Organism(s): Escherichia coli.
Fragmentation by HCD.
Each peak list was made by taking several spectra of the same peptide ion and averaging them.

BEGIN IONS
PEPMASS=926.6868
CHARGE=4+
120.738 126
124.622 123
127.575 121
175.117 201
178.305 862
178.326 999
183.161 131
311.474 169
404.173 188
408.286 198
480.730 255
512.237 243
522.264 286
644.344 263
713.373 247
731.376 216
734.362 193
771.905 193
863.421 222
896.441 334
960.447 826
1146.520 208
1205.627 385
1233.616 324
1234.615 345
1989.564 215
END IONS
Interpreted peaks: 175.117 y1 +R | 734.362 y6 | 863.421 y7 +E | 960.447 y8 +P | 480.730 y8(2+) | 1146.520 y10 +GE | 644.344 b6 | 731.376 b7 +S | 1233.616 b13 | 713.373 b7-H2O | 522.264 b11-H2O(2+) | 1205.627 a13 | 512.237 int(PAASNA) | 1234.615 b13 13C
Peptide candidates:
1) RAGYPVSVSSGATPAASNAPSVESAQN(+0.98)GEPEQGNM(+15.99)LR, probability 50%
2) RAGYPVSVSSGATPAASN(+0.98)APSVESAQNGEPEQGNM(+15.99)LR, probability 10%